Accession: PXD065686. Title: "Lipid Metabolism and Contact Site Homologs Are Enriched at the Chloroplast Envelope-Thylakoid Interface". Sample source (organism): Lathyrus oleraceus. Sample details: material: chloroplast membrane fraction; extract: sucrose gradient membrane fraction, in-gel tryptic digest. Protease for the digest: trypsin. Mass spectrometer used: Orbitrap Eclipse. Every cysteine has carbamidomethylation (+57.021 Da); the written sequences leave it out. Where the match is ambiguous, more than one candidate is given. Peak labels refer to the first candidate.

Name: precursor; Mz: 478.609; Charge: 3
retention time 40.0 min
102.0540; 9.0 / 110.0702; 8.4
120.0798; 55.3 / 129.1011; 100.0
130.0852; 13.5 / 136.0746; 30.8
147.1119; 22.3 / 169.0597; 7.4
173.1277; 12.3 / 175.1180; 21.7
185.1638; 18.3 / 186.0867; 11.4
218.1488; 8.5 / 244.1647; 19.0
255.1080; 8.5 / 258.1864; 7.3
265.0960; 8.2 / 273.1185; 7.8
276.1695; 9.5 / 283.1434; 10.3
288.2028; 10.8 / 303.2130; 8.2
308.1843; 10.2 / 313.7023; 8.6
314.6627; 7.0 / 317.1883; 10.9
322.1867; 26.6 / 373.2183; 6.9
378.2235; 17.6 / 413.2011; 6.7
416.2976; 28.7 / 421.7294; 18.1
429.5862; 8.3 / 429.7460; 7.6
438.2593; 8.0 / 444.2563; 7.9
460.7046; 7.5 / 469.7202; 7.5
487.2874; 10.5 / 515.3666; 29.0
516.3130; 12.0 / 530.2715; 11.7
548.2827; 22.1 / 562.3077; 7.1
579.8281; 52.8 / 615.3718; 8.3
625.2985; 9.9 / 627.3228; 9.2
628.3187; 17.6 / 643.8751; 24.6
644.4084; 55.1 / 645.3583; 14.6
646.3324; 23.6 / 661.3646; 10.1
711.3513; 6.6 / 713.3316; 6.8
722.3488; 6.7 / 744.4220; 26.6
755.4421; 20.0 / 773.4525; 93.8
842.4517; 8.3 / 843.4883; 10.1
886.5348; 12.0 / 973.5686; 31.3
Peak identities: y1 +K at 147.1119, y2 +R at 303.2130, y3 +L at 416.2976, y4 +V at 515.3666, y4++ at 258.1864, y5 +E at 644.4084, y6 +E at 773.4525, y7 +I at 886.5348, y8 +S at 973.5686, y8++ at 487.2874, y10++ +GQ at 579.8281, y11++ +K at 643.8751, y11+++ at 429.5862, b2 +FK at 276.1695, b5 +GQS at 548.2827, b6 +I at 661.3646, y1-H2O at 129.1011, y1-NH3 at 130.0852, y5-H2O++ at 313.7023, y6-H2O at 755.4421, y6-H2O++ at 378.2235, b5-H2O at 530.2715, internal-GQ at 186.0867, internal-GQS-H2O at 255.1080, internal-GQS at 273.1185, Imm-E at 102.0540, Imm-F at 120.0798
Rank 1: FKGQSIEEVLRK
Certainty: 99%
Lower-ranked matches: nothing close
Modified residues: none | Chemical formula: C64H108N18O19 | Intensity explained: 61% | Organism: Pisum sativum